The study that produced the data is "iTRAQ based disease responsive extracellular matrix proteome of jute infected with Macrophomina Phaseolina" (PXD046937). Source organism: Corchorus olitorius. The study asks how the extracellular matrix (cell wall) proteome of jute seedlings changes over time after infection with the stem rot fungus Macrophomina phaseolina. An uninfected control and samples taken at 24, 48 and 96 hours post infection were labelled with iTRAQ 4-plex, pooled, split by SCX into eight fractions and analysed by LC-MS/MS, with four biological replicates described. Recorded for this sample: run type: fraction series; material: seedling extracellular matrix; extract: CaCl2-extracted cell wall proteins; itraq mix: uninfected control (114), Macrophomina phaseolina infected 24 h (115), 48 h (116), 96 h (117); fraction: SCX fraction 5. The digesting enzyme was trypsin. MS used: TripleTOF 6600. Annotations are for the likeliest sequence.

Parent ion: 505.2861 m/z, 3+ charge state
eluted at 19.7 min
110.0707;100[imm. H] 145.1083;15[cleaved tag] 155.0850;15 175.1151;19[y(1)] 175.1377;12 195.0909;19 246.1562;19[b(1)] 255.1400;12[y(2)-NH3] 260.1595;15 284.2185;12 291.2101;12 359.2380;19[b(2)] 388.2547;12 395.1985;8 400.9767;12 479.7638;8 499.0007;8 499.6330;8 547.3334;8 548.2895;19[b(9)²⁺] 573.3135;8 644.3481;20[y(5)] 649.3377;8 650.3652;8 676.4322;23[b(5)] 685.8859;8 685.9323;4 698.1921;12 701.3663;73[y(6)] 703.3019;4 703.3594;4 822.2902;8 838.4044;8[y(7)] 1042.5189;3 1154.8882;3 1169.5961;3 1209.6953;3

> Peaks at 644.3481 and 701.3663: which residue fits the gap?
A gap of 57.0182 fits glycine (G), residue mass 57.0215.

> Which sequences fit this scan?
1) (itraq4)-TIFIGHGPQFPR | 99%

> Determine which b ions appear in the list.
b1, b2, b5 and b9.

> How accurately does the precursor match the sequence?
The theoretical value, m/z 505.2847, yields a relative error of +2.7 ppm.